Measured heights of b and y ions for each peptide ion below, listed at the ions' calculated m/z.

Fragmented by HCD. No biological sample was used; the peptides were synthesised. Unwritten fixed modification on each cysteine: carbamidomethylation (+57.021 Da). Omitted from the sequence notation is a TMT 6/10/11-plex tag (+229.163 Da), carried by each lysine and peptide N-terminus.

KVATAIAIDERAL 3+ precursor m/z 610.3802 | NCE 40
132.10	40	y1
203.14	40	y2
294.22	170	b1^2+
343.75	190	b2^2+
359.24	190	y3
379.27	280	b3^2+
429.79	470	b4^2+
465.31	709	b5^2+
488.28	999	y4
521.85	480	b6^2+
557.37	500	b7^2+
587.43	60	b1
603.31	80	y5
613.92	70	b8^2+
671.43	250	b9^2+
686.50	20	b2
716.39	70	y6
735.95	40	b10^2+
757.53	30	b3
787.43	220	y7
858.58	40	b4
900.51	90	y8
929.62	80	b5
971.55	80	y9
1042.70	30	b6
1072.60	70	y10
1113.74	40	b7
1143.64	70	y11
1242.71	50	y12

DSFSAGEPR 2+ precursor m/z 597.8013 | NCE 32
175.12	154	y1
272.17	999	y2
345.20	115	b1
432.23	38	b2
579.30	38	b3
666.33	77	b4
737.37	115	b5
794.39	230	b6
850.41	154	y8
923.43	922	b7
1020.48	38	b8

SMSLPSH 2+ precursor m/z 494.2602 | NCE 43
156.08	899	y1
243.11	150	y2
317.20	140	b1
340.16	110	y3
448.24	310	b2
535.27	999	b3
648.36	340	b4
745.41	20	b5
832.44	20	b6

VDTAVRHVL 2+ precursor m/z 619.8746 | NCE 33
231.17	90	y2
329.24	310	b1
368.23	320	y3
436.26	729	b6^2+
444.27	939	b2
504.79	539	b7^2+
524.33	70	y4
545.31	80	b3
554.33	999	b8^2+
616.35	220	b4
623.40	70	y5
694.44	80	y6
715.42	160	b5
795.48	679	y7
871.52	170	b6
910.51	380	y8

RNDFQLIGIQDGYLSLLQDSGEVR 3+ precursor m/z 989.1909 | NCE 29
274.19	143	y2
502.28	143	b6^2+
547.28	143	y5
558.82	428	b7^2+
587.33	428	b8^2+
615.34	143	b3
643.87	428	b9^2+
662.31	428	y6
707.90	143	b10^2+
765.42	999	b11^2+
790.37	428	y7
793.93	428	b12^2+
875.46	571	b13^2+
903.45	285	y8
932.00	856	b14^2+
975.52	428	b15^2+
1088.60	571	b17^2+
1103.57	571	y10
1152.63	285	b18^2+
1210.14	143	b19^2+
1216.65	143	y11
1346.69	143	b22^2+
1436.74	143	y13

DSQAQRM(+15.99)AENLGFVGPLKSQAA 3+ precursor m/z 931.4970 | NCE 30
345.20	488	b1
376.18	46	y4
432.23	46	b2
458.25	139	b6^2+
472.29	209	y7^2+
500.80	209	y8^2+
531.76	70	b7^2+
550.34	116	y9^2+
560.29	46	b3
631.32	70	b4
631.80	186	b9^2+
688.82	186	b10^2+
733.44	209	y5
745.37	256	b11^2+
759.38	93	b5
773.88	302	b12^2+
830.47	46	y14^2+
847.41	534	b13^2+
896.95	651	b14^2+
943.58	441	y7
1000.60	999	y8
1099.67	279	y9
1224.65	116	y21^2+
1246.74	70	y10
1303.76	163	y11

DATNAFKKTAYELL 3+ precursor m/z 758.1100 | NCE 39
132.10	80	y1
245.19	120	y2
345.20	999	b1
416.23	340	b2
517.28	240	b3
603.85	190	b7^2+
631.32	380	b4
702.36	340	b5
712.45	40	y8^2+
785.98	30	y9^2+
833.00	60	b9^2+
849.43	200	b6
868.52	50	b10^2+
878.52	30	y11^2+
950.05	40	b11^2+
964.57	50	y13^2+
1014.57	50	b12^2+
1066.63	80	y7